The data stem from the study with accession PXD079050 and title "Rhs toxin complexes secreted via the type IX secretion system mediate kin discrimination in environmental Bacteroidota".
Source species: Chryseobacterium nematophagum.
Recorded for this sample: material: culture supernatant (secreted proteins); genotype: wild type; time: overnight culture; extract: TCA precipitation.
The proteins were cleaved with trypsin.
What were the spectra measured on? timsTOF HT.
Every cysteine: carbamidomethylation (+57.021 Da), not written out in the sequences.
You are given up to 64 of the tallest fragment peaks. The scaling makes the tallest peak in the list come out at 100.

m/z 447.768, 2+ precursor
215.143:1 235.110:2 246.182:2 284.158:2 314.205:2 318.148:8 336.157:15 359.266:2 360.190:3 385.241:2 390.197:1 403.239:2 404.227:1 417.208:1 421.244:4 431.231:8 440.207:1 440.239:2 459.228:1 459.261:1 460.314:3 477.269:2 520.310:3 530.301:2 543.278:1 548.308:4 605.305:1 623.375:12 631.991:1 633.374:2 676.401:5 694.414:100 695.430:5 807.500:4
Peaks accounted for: {"235.11": "AY internal", "246.18": "y2", "318.15": "AYT-H2O internal", "336.16": "AYT internal", "359.27": "y3", "460.31": "y4", "477.27": "YTLV internal", "623.38": "y5", "676.40": "y6-H2O", "694.41": "y6", "807.50": "y7"}
Proposed peptide: SIAYTLVK
Reliability: 99%
Runners-up: n/a
Modifications: none
Share of listed intensity explained: 74%
Specificity: one end was not made by the enzyme
Residues the ladder does not order: V7-K8